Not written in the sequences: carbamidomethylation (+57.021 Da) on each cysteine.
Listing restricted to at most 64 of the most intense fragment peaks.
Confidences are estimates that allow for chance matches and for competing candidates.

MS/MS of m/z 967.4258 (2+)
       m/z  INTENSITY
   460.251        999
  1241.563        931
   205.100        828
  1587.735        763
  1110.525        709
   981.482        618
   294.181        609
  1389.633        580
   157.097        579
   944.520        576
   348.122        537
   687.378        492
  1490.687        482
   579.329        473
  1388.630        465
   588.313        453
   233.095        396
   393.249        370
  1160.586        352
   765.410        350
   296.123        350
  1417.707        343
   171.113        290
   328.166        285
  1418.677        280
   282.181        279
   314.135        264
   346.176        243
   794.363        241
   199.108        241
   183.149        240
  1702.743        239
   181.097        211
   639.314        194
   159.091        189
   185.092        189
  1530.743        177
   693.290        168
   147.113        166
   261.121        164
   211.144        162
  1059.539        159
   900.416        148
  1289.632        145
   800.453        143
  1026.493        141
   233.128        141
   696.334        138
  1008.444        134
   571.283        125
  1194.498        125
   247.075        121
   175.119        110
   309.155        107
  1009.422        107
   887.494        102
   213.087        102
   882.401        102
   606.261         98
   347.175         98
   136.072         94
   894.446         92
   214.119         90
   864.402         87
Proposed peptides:
- TMDPTFMESEWWVFK (99%)
Molecular formula: C91H124N18O25S2
Monoisotopic mass: 1932.8426 Da
Explained intensity: 45%
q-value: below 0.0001
From protein: Isoleucine--tRNA ligase, cytoplasmic (SMACR_07812, A0A8S8ZH26)
Species: Sordaria macrospora
Measured neutral mass: 1932.837 Da
Identified fragments:
* 147.11 = y1 +K
* 294.18 = y2 +F
* 393.25 = y3 +V
* 579.33 = y4 +W
* 765.41 = y5 +W
* 894.45 = y6 +E
* 981.48 = y7 +S
* 1110.53 = y8 +E
* 1241.56 = y9 +M
* 1388.63 = y10 +F
* 233.10 = b2 +TM
* 348.12 = b3 +D
* 693.29 = b6 +PTF
* 205.10 = a2
* 296.12 = int(DPT-H2O)
* 314.14 = int(DPT)
* 328.17 = int(PTF-H2O)
* 346.18 = int(PTF)
* 606.26 = int(PTFME)
* 159.09 = W immonium
* 1389.63 = y10 M+1

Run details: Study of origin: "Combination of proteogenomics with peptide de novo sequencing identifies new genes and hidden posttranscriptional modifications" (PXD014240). Sample source (organism): Sordaria macrospora. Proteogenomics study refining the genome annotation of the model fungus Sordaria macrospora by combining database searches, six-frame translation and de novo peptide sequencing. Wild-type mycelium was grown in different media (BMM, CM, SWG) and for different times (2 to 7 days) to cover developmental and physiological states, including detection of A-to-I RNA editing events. The sample: strain: R19027 (wild type); genotype: wild type; genome: PRJNA391581; material: mycelium; time: 7 days; medium: BMM liquid medium; method: trypsin digestion, pH 8. Protein cleavage by trypsin.